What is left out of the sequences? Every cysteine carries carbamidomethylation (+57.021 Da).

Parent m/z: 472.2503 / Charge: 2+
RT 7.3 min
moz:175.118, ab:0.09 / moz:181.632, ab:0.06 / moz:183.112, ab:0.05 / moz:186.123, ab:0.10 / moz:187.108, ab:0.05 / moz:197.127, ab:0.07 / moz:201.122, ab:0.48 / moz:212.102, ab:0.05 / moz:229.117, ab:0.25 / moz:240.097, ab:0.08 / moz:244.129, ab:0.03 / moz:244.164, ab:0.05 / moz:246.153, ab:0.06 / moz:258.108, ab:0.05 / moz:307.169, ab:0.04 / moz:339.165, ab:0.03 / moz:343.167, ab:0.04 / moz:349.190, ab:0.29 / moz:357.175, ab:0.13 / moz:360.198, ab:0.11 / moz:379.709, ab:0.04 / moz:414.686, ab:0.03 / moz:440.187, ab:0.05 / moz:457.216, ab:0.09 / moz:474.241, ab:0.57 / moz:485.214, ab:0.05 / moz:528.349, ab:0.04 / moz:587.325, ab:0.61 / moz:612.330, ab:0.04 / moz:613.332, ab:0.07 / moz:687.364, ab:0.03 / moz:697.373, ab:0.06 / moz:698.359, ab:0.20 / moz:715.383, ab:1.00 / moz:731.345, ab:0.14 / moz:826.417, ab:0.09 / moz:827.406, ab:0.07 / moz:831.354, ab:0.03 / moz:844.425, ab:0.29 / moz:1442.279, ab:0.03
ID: VEQINNAR
Reliability: near certain
PTMs: none
Elemental formula: C38H66N14O14
From protein: Protein OS-9 homolog (YOS9, Q99220)
Protein's organism: Saccharomyces cerevisiae
Fragment annotation: 175.118 is y1 | 246.153 is y2 | 360.198 is y3 | 474.241 is y4 | 587.325 is y5 | 715.383 is y6 | 844.425 is y7 | 229.117 is b2 | 357.175 is b3 | 457.216 is y4-NH3 | 826.417 is y7-H2O | 827.406 is y7-NH3 | 339.165 is b3-H2O | 201.122 is a2 | 240.097 is internal-EQ-H2O | 258.108 is internal-EQ

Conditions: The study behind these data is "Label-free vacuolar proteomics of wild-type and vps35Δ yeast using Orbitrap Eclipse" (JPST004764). The sample was sourced from Saccharomyces cerevisiae. Recorded for this sample: strain: BY4741; material: isolated vacuoles; genotype: vps35 deletion; time: stationary phase. Digestion of the proteins employed trypsin. Instrument: Orbitrap Eclipse (fragmentation by HCD).